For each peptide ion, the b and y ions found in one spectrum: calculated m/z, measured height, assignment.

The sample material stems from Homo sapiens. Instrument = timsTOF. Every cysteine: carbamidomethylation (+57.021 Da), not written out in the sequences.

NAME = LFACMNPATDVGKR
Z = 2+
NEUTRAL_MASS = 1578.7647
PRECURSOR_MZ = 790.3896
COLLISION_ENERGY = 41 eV
- 261.160 | 707 <b2+>
- 459.304 | 728 <y4+>
- 574.331 | 641 <y5+>
- 737.311 | 815 <b6+>
- 746.416 | 576 <y7+>
- 843.468 | 902 <y8+>
- 957.511 | 1000 <y9+>

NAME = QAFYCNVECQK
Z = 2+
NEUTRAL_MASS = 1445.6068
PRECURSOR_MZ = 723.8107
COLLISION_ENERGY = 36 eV
- 435.202 | 1000 <y3+>
- 564.245 | 628 <y4+>
- 663.313 | 977 <y5+>
- 777.356 | 651 <y6+>
- 937.387 | 721 <y7+>
- 1100.450 | 349 <y8+>

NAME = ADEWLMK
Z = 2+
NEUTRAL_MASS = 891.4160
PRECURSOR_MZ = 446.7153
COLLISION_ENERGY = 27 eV
- 278.153 | 365 <y2+>
- 316.114 | 365 <b3+>
- 391.237 | 191 <y3+>
- 577.317 | 957 <y4+>
- 615.277 | 239 <b5+>
- 706.359 | 835 <y5+>
- 821.386 | 1000 <y6+>

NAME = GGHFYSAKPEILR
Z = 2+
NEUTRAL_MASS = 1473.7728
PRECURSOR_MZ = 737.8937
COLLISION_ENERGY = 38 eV
- 252.109 | 440 <b3+>
- 399.178 | 836 <b4+>
- 530.330 | 591 <y4+>
- 562.241 | 421 <b5+>
- 627.382 | 1000 <y5+>
- 649.273 | 786 <b6+>
- 720.310 | 572 <b7+>
- 755.477 | 396 <y6+>
- 826.515 | 271 <y7+>
- 848.405 | 377 <b8+>
- 913.547 | 390 <y8+>
- 945.458 | 352 <b9+>
- 1074.500 | 283 <b10+>
- 1076.610 | 371 <y9+>
- 1223.678 | 277 <y10+>

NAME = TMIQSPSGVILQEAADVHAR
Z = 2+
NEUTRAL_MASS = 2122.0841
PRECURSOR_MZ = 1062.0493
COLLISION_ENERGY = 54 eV
- 346.180 | 293 <b3+>
- 383.215 | 504 <y3+>
- 474.238 | 385 <b4+>
- 482.283 | 422 <y4+>
- 561.270 | 1000 <b5+>
- 668.347 | 358 <y6+>
- 739.385 | 514 <y7+>
- 901.445 | 229 <b9+>
- 996.486 | 330 <y9+>
- 1014.529 | 835 <b10+>
- 1109.570 | 321 <y10+>
- 1222.654 | 229 <y11+>
- 1455.751 | 385 <b14+>
- 1465.776 | 550 <y14+>
- 1562.828 | 413 <y15+>
- 1649.861 | 542 <y16+>

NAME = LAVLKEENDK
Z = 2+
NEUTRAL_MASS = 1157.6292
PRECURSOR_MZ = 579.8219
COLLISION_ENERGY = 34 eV
- 262.140 | 902 <y2+>
- 284.197 | 873 <b3+>
- 376.183 | 598 <y3+>
- 505.225 | 716 <y4+>
- 634.268 | 608 <y5+>
- 654.419 | 314 <b6+>
- 762.363 | 1000 <y6+>
- 783.461 | 696 <b7+>
- 875.447 | 539 <y7+>
- 974.515 | 422 <y8+>
- 1012.531 | 608 <b9+>
- 1045.552 | 255 <y9+>

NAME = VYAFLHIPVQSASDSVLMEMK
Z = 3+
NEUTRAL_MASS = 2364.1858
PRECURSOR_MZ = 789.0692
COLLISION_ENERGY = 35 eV
- 263.139 | 212 <b2+>
- 334.176 | 644 <b3+>
- 407.196 | 538 <y3+>
- 471.266 | 599 <b8++>
- 520.244 | 311 <y9++>
- 520.800 | 659 <b9++>
- 538.236 | 470 <y4+>
- 584.829 | 591 <b10++>
- 594.329 | 849 <b5+>
- 628.345 | 705 <b11++>
- 651.320 | 492 <y5+>
- 663.307 | 439 <y12++>
- 731.388 | 295 <b6+>
- 750.389 | 295 <y6+>
- 764.893 | 530 <b14++>
- 837.421 | 356 <y7+>
- 844.472 | 477 <b7+>
- 941.524 | 1000 <b8+>
- 942.982 | 727 <y17++>
- 952.448 | 629 <y8+>
- 1016.516 | 530 <y18++>
- 1039.480 | 583 <y9+>
- 1040.593 | 462 <b9+>
- 1052.034 | 561 <y19++>
- 1110.517 | 159 <y10+>
- 1133.566 | 470 <y20++>
- 1168.651 | 530 <b10+>
- 1197.549 | 409 <y11+>